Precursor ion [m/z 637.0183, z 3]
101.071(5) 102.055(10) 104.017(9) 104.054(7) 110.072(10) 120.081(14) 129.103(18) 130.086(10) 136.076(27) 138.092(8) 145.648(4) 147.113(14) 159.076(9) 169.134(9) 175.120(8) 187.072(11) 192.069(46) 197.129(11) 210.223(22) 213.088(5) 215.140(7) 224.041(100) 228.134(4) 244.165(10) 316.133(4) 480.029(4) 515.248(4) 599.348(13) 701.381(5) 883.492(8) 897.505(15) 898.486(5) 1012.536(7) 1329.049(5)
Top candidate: TREVLLNGEPVENLTPK, high, 90%
Modified residues: none | Calculated mass: 1908.0316 Da | Share of listed intensity explained: 25% | Bonds covered: 6 of 16 | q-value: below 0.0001 | Protein: Uncharacterized transcriptional regulatory protein YclJ (yclJ, P94413) | Residues: 142-158 | Measured neutral mass: 1908.033 Da | Stretches of unproven order: T1-L5, L6-G8, P10-V11, E12-T15
Peaks accounted for:
imm E: 102.055
y1-H2O: 129.103
y1-NH3: 130.086
y1: 147.113
y2: 244.165
b5: 599.348
y6: 701.381
b8: 883.492
y8: 897.505
b9: 1012.536

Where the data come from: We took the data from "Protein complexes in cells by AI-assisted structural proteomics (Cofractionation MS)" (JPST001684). organism=Bacillus subtilis subsp. subtilis str. 168. Digestion: trypsin. Instrument used: Q Exactive.